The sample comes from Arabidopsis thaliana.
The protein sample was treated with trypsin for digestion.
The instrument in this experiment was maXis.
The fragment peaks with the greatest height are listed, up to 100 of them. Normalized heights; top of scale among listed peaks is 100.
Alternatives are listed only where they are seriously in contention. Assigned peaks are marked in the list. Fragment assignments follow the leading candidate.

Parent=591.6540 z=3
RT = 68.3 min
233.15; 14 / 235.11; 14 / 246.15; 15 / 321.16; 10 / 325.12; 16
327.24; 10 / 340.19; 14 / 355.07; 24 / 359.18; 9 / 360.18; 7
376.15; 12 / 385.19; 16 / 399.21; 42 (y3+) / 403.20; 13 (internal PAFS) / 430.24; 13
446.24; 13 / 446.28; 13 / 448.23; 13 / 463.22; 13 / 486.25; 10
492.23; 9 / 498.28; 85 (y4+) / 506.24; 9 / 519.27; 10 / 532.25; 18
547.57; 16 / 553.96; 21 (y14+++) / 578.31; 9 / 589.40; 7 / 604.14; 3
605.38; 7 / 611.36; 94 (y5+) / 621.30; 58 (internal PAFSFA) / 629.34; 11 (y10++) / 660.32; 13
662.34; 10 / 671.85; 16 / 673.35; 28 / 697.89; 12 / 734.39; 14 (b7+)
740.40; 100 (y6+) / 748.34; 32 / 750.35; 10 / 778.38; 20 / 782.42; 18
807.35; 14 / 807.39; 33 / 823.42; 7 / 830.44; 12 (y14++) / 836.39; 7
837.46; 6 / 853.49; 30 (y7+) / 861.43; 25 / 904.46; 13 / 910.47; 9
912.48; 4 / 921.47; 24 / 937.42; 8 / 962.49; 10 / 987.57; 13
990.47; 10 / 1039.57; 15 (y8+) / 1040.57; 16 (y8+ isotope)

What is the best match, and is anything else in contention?
IPAFSFAWLELVSHR
Confidence: 99%